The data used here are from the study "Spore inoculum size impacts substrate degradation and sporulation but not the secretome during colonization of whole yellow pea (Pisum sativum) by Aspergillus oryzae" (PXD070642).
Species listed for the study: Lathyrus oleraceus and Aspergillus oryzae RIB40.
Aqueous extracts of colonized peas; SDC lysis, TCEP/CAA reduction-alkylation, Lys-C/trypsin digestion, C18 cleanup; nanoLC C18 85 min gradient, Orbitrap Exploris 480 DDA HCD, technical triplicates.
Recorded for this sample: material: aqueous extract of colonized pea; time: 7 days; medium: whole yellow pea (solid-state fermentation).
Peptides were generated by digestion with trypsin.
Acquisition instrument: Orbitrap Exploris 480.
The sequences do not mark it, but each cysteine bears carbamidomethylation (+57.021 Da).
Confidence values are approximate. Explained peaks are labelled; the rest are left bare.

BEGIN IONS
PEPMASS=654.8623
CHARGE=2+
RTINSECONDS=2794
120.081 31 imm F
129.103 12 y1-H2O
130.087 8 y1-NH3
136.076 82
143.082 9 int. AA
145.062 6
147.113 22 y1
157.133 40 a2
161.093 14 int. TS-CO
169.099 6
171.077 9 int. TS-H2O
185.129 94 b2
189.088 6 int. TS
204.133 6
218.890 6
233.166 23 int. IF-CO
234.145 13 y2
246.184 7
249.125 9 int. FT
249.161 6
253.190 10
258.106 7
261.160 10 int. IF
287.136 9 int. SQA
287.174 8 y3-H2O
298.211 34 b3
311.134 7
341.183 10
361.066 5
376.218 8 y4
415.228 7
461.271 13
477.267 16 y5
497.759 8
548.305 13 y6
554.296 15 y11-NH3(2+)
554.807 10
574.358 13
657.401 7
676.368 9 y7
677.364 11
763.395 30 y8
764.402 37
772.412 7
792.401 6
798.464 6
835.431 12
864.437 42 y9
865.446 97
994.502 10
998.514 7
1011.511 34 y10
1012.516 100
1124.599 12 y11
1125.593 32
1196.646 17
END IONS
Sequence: IAIFTSQATAASK (prob. 99%)
Calculated mass: 1307.7085 Da
Mass error: +1.2 ppm
Cleavages seen: 10 of 12
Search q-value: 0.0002
Neutral mass: 1307.710 Da
Order not fixed by the main ion series: I1-A2